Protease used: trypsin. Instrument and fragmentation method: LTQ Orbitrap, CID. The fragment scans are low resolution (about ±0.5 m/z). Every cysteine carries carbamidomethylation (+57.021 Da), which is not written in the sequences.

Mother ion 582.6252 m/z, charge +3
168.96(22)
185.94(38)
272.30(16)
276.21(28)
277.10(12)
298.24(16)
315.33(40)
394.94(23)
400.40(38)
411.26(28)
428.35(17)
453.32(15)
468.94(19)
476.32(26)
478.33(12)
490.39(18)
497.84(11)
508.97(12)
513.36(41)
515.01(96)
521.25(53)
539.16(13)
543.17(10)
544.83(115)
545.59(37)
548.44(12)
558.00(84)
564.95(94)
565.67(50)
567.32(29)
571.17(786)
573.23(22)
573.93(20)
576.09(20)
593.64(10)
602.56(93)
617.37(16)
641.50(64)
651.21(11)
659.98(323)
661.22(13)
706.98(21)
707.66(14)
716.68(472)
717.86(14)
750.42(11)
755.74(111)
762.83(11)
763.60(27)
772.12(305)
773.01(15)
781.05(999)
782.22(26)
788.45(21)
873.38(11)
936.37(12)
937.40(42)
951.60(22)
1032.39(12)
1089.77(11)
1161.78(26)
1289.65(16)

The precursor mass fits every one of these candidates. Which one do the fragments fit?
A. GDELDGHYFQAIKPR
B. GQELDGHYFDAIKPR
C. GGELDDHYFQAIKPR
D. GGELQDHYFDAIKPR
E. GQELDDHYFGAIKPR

Final answer: E, GQELDDHYFGAIKPR.

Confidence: 0.99
What each peak is: {"y13++": 781.05, "y12++": 716.68, "y11++": 659.98, "y13-H2O++": 772.12, "y13-H2O+++": 515.01, "y10++": 602.56, "y14-H2O+++": 558.00, "y6+": 641.50, "y13+++": 521.25, "y4+": 513.36, "b3+": 315.33, "y3+": 400.40, "y5-NH3+": 567.32, "b4-NH3+": 411.26, "y8++": 476.32, "y7++": 394.94, "y8+": 951.60, "y7+": 788.45}